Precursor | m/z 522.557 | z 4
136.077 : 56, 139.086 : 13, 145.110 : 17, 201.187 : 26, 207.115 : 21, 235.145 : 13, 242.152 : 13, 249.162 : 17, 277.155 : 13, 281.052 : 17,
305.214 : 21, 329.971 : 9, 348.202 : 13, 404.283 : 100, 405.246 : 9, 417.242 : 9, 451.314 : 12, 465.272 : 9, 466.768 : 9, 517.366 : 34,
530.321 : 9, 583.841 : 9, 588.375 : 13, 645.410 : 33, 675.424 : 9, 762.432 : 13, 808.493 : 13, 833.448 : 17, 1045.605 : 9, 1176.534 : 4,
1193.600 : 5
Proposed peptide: (itraq8)-VIQYLAYVASSHK(itraq8) (0.99)
Chemical formula: C83[13C]14H155N23[15N]2O25 | Intensity explained: 52% | Bond coverage: 8 of 12 | Species: Homo sapiens | Measured neutral mass: 2086.199 Da
Peak annotations: b1 = 404.283; immonium Y = 136.077; b2 = 517.366; whole tag = 305.214; y2 = 588.375; internal-YL = 277.155; y4 = 762.432; b4 = 808.493; y1 = 451.314; y5^2 = 417.242; y6^2 = 466.768

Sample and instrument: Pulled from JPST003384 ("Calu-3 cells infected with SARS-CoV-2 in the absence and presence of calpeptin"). Taxonomy: Homo sapiens. Protein cleavage by trypsin. Data acquired on TripleTOF 5600.